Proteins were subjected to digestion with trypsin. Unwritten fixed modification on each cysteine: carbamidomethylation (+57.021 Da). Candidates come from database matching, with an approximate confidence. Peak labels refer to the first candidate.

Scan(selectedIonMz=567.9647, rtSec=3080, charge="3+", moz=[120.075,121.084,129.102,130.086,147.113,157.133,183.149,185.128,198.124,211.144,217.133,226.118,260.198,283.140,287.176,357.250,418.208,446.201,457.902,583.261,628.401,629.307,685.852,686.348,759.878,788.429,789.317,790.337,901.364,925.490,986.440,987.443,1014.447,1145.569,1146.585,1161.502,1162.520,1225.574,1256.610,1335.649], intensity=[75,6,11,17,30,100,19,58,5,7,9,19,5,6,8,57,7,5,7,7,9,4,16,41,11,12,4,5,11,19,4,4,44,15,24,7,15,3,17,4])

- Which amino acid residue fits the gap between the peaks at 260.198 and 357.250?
  The residue matching the gap of 97.052 is proline (P), residue mass 97.053.

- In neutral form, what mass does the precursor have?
  Result 1700.872 Da; calc: (m/z − 1.00728) × 3.

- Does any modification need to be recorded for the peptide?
  No, nothing to report.

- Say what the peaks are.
  147.113 is y1 | 260.198 is y2 | 357.250 is y3 | 628.401 is y6 | 788.429 is y7 | 925.490 is y8 | 1145.569 is y10 | 685.852 is y12 2+ | 185.128 is b2 | 129.102 is y1-H2O | 130.086 is y1-NH3 | 1256.610 is y11-NH3 | 157.133 is a2 | 183.149 is int(LP-CO) | 198.124 is int(PQ-CO) | 211.144 is int(LP) | 226.118 is int(PQ) | 283.140 is int(PQG) | 446.201 is int(PQGY) | 583.261 is int(PQGYH)

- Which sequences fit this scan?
  ALFPQGYHCTGLPIK
ID confidence: 99%

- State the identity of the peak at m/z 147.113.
  The peak at m/z 147.113 is the ion y1, which here means the last residue (K), charge 1+.

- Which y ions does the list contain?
  y1, y2, y3, y6, y7, y8, y10 and y12.

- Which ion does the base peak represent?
  What appears at m/z 157.133 is a2, namely the first 2 residues (AL), charge 1+, minus CO.